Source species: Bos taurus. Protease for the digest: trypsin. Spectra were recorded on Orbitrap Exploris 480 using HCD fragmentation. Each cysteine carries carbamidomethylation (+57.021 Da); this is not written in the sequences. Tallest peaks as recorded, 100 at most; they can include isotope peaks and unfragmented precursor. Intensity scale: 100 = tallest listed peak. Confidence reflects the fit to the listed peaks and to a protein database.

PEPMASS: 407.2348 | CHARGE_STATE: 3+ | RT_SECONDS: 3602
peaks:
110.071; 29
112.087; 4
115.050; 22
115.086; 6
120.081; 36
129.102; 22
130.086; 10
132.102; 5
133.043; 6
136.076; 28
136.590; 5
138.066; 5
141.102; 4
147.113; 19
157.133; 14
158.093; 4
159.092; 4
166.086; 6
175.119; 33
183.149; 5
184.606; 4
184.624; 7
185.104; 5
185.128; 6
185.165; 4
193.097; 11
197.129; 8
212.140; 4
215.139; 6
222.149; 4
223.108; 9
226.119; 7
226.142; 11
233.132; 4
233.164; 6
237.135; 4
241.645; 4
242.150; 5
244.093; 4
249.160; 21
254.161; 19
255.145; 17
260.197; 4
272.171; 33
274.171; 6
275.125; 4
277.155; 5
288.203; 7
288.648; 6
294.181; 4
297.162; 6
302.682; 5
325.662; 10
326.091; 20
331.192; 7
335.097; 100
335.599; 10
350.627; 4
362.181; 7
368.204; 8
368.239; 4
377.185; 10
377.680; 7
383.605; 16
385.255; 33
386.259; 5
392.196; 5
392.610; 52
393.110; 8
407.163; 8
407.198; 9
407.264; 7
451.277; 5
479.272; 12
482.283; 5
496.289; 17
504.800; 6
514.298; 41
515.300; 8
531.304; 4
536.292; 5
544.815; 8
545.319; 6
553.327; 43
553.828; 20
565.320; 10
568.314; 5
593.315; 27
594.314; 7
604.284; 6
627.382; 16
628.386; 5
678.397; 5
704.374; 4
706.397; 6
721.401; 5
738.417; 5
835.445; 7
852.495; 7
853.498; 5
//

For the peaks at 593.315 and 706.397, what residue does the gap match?
Difference 113.082, in line with leucine or isoleucine (L/I) (residue mass 113.084).

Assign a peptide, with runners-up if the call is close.
  GGPRPQLELPR - almost certain

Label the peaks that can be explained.
immonium R-NH3: 112.09
b2: 115.05
y2++: 136.59
y1-NH3: 158.09
y1: 175.12
b4++: 184.61
b5++: 233.13
y2-H2O: 254.16
y2-NH3: 255.15
y2: 272.17
b6-NH3++: 288.65
b6++: 297.16
b4: 368.20
y3: 385.26
y3 iso1: 386.26
internal PRPQ: 479.27
y4-H2O: 496.29
y8++: 504.80
y4: 514.30
y4 iso1: 515.30
y9-NH3++: 544.82
y9-NH3++ iso1: 545.32
y9++: 553.33
y9++ iso1: 553.83
a6: 565.32
b6: 593.32
b6 iso1: 594.31
y5: 627.38
y5 iso1: 628.39
b7: 706.40
internal PRPQLE: 721.40
y6-NH3: 738.42
b8: 835.45
y7: 852.50
y7 iso1: 853.50